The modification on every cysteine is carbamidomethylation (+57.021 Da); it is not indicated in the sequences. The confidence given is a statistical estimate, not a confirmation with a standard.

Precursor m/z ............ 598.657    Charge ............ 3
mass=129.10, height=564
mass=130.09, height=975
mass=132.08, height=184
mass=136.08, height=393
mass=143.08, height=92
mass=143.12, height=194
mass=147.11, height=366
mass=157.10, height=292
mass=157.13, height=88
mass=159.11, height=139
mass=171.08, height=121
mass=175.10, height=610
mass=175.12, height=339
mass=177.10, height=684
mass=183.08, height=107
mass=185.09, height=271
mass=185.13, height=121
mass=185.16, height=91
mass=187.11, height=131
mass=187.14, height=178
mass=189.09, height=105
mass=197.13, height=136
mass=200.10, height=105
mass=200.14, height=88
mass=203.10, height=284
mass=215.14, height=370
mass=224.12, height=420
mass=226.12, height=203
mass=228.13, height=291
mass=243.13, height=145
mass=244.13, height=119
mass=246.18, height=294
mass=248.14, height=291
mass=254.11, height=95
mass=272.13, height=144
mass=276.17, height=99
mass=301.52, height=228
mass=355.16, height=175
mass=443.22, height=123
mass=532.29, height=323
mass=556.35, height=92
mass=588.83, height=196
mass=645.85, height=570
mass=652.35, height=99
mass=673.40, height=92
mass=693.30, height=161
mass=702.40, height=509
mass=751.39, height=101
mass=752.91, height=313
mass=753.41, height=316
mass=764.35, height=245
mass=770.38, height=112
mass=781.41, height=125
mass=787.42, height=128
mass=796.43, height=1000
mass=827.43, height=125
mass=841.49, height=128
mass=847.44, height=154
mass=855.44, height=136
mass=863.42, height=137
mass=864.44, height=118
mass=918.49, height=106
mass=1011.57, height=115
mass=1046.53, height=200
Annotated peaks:
m/z 175.12: y1 +R
m/z 751.39: y6
m/z 532.29: y10 2+
m/z 588.83: y11 2+ +L
m/z 645.85: y12 2+ +N
m/z 702.40: y13 2+ +I
m/z 752.91: y14 2+ +T
m/z 796.43: y15 2+ +S
m/z 203.10: b2 +TT
m/z 847.44: y7-NH3
m/z 918.49: y8-NH3
m/z 1046.53: y10-NH3
m/z 787.42: y15-H2O 2+
m/z 185.09: b2-H2O
m/z 272.13: b3-H2O
m/z 175.10: a2
m/z 200.10: internal-GAA
m/z 136.08: immonium Y
m/z 753.41: y14 2+ M+1
Peptide: TTSTINLGAALAEYGRR
ID confidence: 99%
Runners-up: -
PTMs: none | Formula: C76H128N24O26 | Matched intensity: 40% | Bonds covered: 8 of 16 | From protein: ParA family protein (OGH68_07655, A0ABY6IHD8) | Location: 142-158 | Residues whose order the peaks leave open: G8-L11, A12-R16

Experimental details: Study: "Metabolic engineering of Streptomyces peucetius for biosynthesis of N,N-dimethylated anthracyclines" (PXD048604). Sample organism: Streptomyces peucetius subsp. caesius. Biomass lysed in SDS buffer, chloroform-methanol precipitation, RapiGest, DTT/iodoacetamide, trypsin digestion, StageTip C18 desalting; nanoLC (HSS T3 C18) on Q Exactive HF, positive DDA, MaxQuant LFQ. Protease used: trypsin. MS instrument: Q Exactive HF | fragmentation: HCD.